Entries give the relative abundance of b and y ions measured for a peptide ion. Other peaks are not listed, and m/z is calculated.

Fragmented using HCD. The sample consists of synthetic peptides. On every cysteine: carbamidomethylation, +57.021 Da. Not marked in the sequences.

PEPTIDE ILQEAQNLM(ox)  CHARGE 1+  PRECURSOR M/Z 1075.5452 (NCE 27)
166.05 (31.0) (y1)
227.18 (14.0) (b2)
279.14 (44.0) (y2)
355.23 (48.0) (b3)
393.18 (42.0) (y3)
484.28 (52.0) (b4)
521.24 (79.0) (y4)
555.31 (89.0) (b5)
592.28 (49.0) (y5)
683.37 (78.0) (b6)
721.32 (18.0) (y6)
797.42 (88.0) (b7)
849.38 (22.0) (y7)
910.50 (100.0) (b8)
962.46 (3.0) (y8)

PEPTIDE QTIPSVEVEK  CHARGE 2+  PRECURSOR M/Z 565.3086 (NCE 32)
147.11 (7.0) (y1)
230.11 (17.0) (b2)
276.16 (5.0) (y2)
343.20 (5.0) (b3)
375.22 (8.0) (y3)
394.21 (58.0) (y7²⁺)
504.27 (7.0) (y4)
603.33 (7.0) (y5)
690.37 (16.0) (y6)
787.42 (100.0) (y7)
900.50 (15.0) (y8)
983.50 (1.0) (b9)
1001.55 (3.0) (y9)

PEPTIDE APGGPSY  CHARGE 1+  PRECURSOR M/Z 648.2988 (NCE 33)
169.10 (18.0) (b2)
182.08 (3.0) (y1)
226.12 (5.0) (b3)
269.11 (13.0) (y2)
283.14 (22.0) (b4)
366.17 (84.0) (y3)
380.19 (8.0) (b5)
423.19 (27.0) (y4)
467.22 (12.0) (b6)
480.21 (7.0) (y5)
577.26 (100.0) (y6)

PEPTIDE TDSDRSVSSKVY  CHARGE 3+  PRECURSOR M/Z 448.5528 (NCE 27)
182.08 (15.0) (y1)
217.08 (30.0) (b2)
281.15 (14.0) (y2)
292.16 (1.0) (y5²⁺)
331.64 (3.0) (b6²⁺)
409.24 (3.0) (y3)
463.26 (5.0) (y8²⁺)
496.28 (4.0) (y4)
520.77 (5.0) (y9²⁺)
532.25 (3.0) (b10²⁺)
564.29 (100.0) (y10²⁺)
575.24 (1.0) (b5)
581.79 (5.0) (b11²⁺)
583.31 (16.0) (y5)
621.80 (64.0) (y11²⁺)
662.27 (7.0) (b6)
761.34 (2.0) (b7)
935.41 (3.0) (b9)
1063.50 (1.0) (b10)

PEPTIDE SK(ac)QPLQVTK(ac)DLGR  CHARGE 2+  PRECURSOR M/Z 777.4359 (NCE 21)
175.12 (1.0) (y1)
232.14 (6.0) (y2)
258.14 (39.0) (b2)
345.22 (4.0) (y3)
386.20 (52.0) (b3)
460.25 (6.0) (y4)
584.84 (11.0) (y10²⁺)
596.34 (5.0) (b5)
630.36 (4.0) (y5)
648.87 (31.0) (y11²⁺)
724.40 (6.0) (b6)
731.40 (15.0) (y6)
733.92 (2.0) (y12²⁺)
823.47 (8.0) (b7)
830.47 (14.0) (y7)
924.51 (2.0) (b8)
958.53 (11.0) (y8)
1071.62 (3.0) (y9)
1094.62 (2.0) (b9)
1168.67 (100.0) (y10)
1209.65 (2.0) (b10)
1296.73 (19.0) (y11)
1322.73 (3.0) (b11)

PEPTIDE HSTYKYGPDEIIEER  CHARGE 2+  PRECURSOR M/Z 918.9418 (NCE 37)
175.12 (30.0) (y1)
225.10 (71.0) (b2)
304.16 (36.0) (y2)
326.15 (10.0) (b3)
433.20 (10.0) (y3)
489.21 (11.0) (b4)
529.26 (3.0) (y9²⁺)
546.29 (8.0) (y4)
617.30 (11.0) (b5)
659.37 (19.0) (y5)
674.84 (6.0) (y11²⁺)
780.37 (2.0) (b6)
788.41 (50.0) (y6)
837.39 (5.0) (b7)
850.41 (5.0) (y14²⁺)
903.44 (8.0) (y7)
1000.49 (32.0) (y8)
1049.47 (2.0) (b9)
1057.52 (100.0) (y9)
1220.58 (90.0) (y10)
1348.67 (26.0) (y11)
1511.74 (14.0) (y12)
1612.79 (10.0) (y13)
1699.82 (2.0) (y14)

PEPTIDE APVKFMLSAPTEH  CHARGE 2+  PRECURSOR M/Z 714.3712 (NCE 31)
156.08 (100.0) (y1)
169.10 (40.0) (b2)
268.17 (26.7) (b3)
285.12 (18.3) (y2)
386.17 (5.0) (y3)
396.26 (20.0) (b4)
483.22 (80.0) (y4)
543.33 (18.3) (b5)
554.26 (26.7) (y5)
580.79 (26.7) (y10²⁺)
630.33 (3.3) (y11²⁺)
641.29 (36.7) (y6)
674.37 (16.7) (b6)
678.85 (20.0) (y12²⁺)
754.37 (28.3) (y7)
787.45 (15.0) (b7)
874.49 (10.0) (b8)
885.41 (35.0) (y8)
945.52 (26.7) (b9)
1032.48 (48.3) (y9)
1160.58 (18.3) (y10)
1259.65 (8.3) (y11)
1272.67 (11.7) (b12)

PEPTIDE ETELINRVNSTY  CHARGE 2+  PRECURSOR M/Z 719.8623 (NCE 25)
182.08 (37.0) (y1)
231.10 (19.0) (b2)
283.13 (50.0) (y2)
360.14 (46.0) (b3)
370.16 (15.0) (y3)
427.21 (15.0) (y7²⁺)
473.22 (36.0) (b4)
478.26 (2.0) (b8²⁺)
483.75 (1.0) (y8²⁺)
484.20 (10.0) (y4)
535.29 (8.0) (b9²⁺)
540.30 (6.0) (y9²⁺)
578.80 (12.0) (b10²⁺)
583.27 (4.0) (y5)
586.31 (12.0) (b5)
604.82 (3.0) (y10²⁺)
629.33 (4.0) (b11²⁺)
655.34 (4.0) (y11²⁺)
700.35 (2.0) (b6)
739.37 (15.0) (y6)
853.42 (100.0) (y7)
856.45 (17.0) (b7)
955.52 (40.0) (b8)
966.50 (72.0) (y8)
1069.56 (38.0) (b9)
1079.58 (32.0) (y9)
1156.60 (24.0) (b10)
1208.63 (21.0) (y10)
1257.64 (11.0) (b11)

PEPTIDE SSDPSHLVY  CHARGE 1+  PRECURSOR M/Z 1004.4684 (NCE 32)
290.10 (5.0) (b3)
387.15 (3.0) (b4)
474.18 (4.0) (b5)
531.29 (16.0) (y4)
611.24 (71.0) (b6)
618.32 (2.0) (y5)
715.38 (26.0) (y6)
724.33 (100.0) (b7)
823.39 (48.0) (b8)
830.40 (2.0) (y7)

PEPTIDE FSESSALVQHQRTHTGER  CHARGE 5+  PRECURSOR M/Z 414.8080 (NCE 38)
175.12 (85.0) (y1)
235.11 (19.0) (b2)
361.18 (31.0) (y3)
374.52 (22.0) (y9³⁺)
428.72 (13.0) (y7²⁺)
450.23 (10.0) (y11³⁺)
451.18 (5.0) (b4)
462.23 (49.0) (y4)
492.75 (54.0) (y8²⁺)
543.76 (9.0) (b10²⁺)
561.28 (100.0) (y9²⁺)
599.29 (30.0) (y5)
607.79 (22.0) (b11²⁺)
625.31 (69.0) (y10²⁺)
674.85 (48.0) (y11²⁺)
700.34 (25.0) (y6)
731.39 (16.0) (y12²⁺)
766.91 (7.0) (y13²⁺)
810.42 (6.0) (y14²⁺)
949.46 (5.0) (b9)

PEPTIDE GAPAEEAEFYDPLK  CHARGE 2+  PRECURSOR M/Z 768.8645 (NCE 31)
129.07 (3.0) (b2)
147.11 (13.0) (y1)
226.12 (34.0) (b3)
260.20 (4.0) (y2)
297.16 (6.0) (b4)
357.25 (38.0) (y3)
426.20 (5.0) (b5)
472.28 (15.0) (y4)
555.24 (4.0) (b6)
626.28 (2.0) (b7)
635.34 (13.0) (y5)
704.84 (100.0) (y12²⁺)
740.35 (2.0) (y13²⁺)
782.41 (23.0) (y6)
911.45 (23.0) (y7)
982.49 (39.0) (y8)
1111.53 (30.0) (y9)
1240.57 (34.0) (y10)
1311.61 (24.0) (y11)
1408.66 (6.0) (y12)

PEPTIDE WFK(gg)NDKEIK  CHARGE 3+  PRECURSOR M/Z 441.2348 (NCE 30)
147.11 (80.0) (y1)
259.17 (7.0) (y4²⁺)
260.20 (82.0) (y2)
316.68 (6.0) (y5²⁺)
334.15 (4.0) (b2)
373.71 (8.0) (y6²⁺)
389.24 (15.0) (y3)
494.77 (51.0) (y7²⁺)
517.33 (19.0) (y4)
568.31 (100.0) (y8²⁺)
588.30 (5.0) (b8²⁺)
632.36 (17.0) (y5)
746.40 (55.0) (y6)

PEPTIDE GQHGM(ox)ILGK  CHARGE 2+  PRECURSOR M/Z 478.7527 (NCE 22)
147.11 (7.0) (y1)
186.09 (17.0) (b2)
204.13 (23.0) (y2)
317.22 (5.0) (y3)
323.15 (17.0) (b3)
386.21 (100.0) (y7²⁺)
430.30 (3.0) (y4)
450.24 (3.0) (y8²⁺)
634.36 (30.0) (y6)
640.29 (7.0) (b6)
753.37 (16.0) (b7)
771.42 (39.0) (y7)
810.39 (7.0) (b8)

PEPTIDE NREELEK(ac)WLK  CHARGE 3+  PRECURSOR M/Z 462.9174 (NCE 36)
147.11 (37.0) (y1)
260.20 (27.0) (y2)
265.12 (2.0) (b4²⁺)
271.15 (12.0) (b2)
400.19 (17.0) (b3)
446.28 (23.0) (y3)
529.24 (100.0) (b4)
616.38 (28.0) (y4)
642.32 (19.0) (b5)
745.42 (15.0) (y5)
771.36 (8.0) (b6)
858.51 (2.0) (y6)
941.47 (4.0) (b7)